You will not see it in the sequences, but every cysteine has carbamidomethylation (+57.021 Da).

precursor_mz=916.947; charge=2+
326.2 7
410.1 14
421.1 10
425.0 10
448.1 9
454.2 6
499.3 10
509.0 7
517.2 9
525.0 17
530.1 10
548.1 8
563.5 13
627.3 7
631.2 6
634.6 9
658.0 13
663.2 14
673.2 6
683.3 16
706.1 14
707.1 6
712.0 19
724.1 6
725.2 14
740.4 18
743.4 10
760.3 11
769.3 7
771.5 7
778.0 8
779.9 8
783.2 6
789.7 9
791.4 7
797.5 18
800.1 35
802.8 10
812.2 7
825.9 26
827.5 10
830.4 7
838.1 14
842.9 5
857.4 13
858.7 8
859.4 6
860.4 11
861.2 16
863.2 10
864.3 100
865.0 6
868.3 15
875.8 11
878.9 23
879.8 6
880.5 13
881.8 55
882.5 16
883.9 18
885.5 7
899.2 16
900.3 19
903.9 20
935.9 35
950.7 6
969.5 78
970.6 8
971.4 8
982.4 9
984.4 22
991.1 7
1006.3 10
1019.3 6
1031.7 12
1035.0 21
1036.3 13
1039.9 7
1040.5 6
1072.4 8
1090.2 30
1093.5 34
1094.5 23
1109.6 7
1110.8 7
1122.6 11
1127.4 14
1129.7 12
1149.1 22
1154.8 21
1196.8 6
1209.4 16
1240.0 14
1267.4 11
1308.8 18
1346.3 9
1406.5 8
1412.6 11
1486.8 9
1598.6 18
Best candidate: LQQQELSAASASAEALSE
Probability correct: 0.90
Formula: C75H125N21O32
Measured neutral mass: 1831.879 Da
Stretches of unproven order: L1-E5, S10-A11, S12-E18
Ions assigned:
b5: 627.3
b6: 740.4
b7: 827.5
y9: 864.3
b8-H2O: 880.5
b9: 969.5
b9 isotope: 970.6
y11: 1006.3
y12: 1093.5
y12 isotope: 1094.5
b11-H2O: 1109.6
b11-H2O isotope: 1110.8
b11: 1127.4
b12-H2O: 1196.8

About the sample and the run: Enzyme used for proteolysis: trypsin. These are CID spectra. Fragment m/z values are accurate only to about 0.5.